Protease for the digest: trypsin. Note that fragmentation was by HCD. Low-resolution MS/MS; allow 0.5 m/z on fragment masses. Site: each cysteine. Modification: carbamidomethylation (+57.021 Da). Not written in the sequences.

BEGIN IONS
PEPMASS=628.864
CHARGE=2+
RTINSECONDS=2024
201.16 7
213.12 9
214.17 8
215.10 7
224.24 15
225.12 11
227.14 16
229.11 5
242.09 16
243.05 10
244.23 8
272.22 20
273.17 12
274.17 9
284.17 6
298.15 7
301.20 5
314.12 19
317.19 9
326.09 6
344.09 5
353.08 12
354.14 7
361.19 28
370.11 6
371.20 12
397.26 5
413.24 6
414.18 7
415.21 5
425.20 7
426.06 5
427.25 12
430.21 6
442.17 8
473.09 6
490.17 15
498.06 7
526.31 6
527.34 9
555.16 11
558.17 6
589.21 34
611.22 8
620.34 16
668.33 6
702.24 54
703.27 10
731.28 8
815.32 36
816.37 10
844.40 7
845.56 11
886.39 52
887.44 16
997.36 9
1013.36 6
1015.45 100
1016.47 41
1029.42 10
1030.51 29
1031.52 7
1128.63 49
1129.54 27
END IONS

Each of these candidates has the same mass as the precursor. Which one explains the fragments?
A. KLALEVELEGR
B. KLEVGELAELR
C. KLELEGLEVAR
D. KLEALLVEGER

The answer is D.

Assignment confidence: 99%
Annotated peaks: b2-H2O 224.24, b2 242.09, y3-NH3 344.09, b3-H2O 353.08, y3 361.19, b3 371.20, a4 414.18, b4-NH3 425.20, b4 442.17, y4-NH3 473.09, y4 490.17, b5 555.16, y5 589.21, b6 668.33, y6 702.24, y6 isotope 703.27, y7 815.32, y7 isotope 816.37, y8 886.39, y8 isotope 887.44, y9-H2O 997.36, y9 1015.45, y9 isotope 1016.47, y10 1128.63, y10 isotope 1129.54